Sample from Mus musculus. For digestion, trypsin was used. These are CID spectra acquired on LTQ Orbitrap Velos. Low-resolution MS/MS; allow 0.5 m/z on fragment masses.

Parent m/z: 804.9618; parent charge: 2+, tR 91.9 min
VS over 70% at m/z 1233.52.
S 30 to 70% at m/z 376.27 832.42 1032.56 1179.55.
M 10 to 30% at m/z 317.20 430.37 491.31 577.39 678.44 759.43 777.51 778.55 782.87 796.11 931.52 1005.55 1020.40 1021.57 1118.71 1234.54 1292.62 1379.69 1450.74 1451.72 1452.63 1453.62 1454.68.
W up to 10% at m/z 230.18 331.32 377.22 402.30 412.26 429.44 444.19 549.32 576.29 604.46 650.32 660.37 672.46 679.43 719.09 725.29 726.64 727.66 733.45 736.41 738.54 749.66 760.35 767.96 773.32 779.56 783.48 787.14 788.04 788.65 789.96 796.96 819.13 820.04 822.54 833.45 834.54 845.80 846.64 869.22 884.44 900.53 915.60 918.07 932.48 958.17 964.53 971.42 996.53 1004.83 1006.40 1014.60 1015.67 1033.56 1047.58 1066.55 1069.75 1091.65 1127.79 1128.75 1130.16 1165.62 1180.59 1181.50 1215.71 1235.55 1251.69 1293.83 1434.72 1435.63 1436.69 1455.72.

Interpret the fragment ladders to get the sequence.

Precursor m/z 804.9618, charge 2+, neutral mass 1607.909 Da.

The y series goes from the C-terminus, and its starting value is water plus a proton (19.018):
y1 376.27: +357.25 = K(+229.16)
y2 491.31: +115.04 = D
y3 604.46: +113.15 = L/I
y4 832.42: +227.96 = C(+125.05)
y5 931.52: +99.10 = V
y6 1032.56: +101.04 = T
y7 1179.55: +146.99 = F
y8 1292.62: +113.07 = L/I
Whole peptide (MH+) minus the last y ion: 316.30 = S with the terminal +229.16

Stepping through the b ions from the N-terminus, beginning from a proton (1.007):
b1 317.20: +316.19 = S with the terminal +229.16
b2 430.37: +113.17 = L/I
b3 577.39: +147.02 = F
b4 678.44: +101.05 = T
b5 777.51: +99.07 = V
b6 1005.55: +228.04 = C(+125.05)
b7 1118.71: +113.16 = L/I
b8 1233.52: +114.81 = D
(MH+ - H2O) less the final b ion: 357.39 = K(+229.16)

[TMT6plex]-SIFTVC[Nethylmaleimide]LDK[TMT6plex], calculated mass 1607.900 Da, is the peptide that was matched. The mass differences alone cannot distinguish L from I.

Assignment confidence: almost certain, 99%
Fragment matches:
1233.52 b(8)
376.27 y(1)
1179.55 y(7)
832.42 y(4)
1032.56 y(6)
796.11 p-H2O^2
777.51 b(5)
931.52 y(5)
430.37 b(2)
577.39 b(3)
678.44 b(4)
1292.62 y(8)
1234.54 b(8) isotope
317.20 b(1)
1005.55 b(6)
1118.71 b(7)
759.43 b(5)-H2O
491.31 y(2)
604.46 y(3)
1180.59 y(7) isotope
1033.56 y(6) isotope
402.30 a(2)
660.37 b(4)-H2O
412.26 b(2)-H2O
377.22 y(1) isotope
833.45 y(4) isotope
549.32 a(3)
1014.60 y(6)-H2O
1215.71 b(8)-H2O
1006.40 b(6) isotope
1015.67 y(6)-H2O isotope
932.48 y(5) isotope
679.43 b(4) isotope
760.35 b(5)-H2O isotope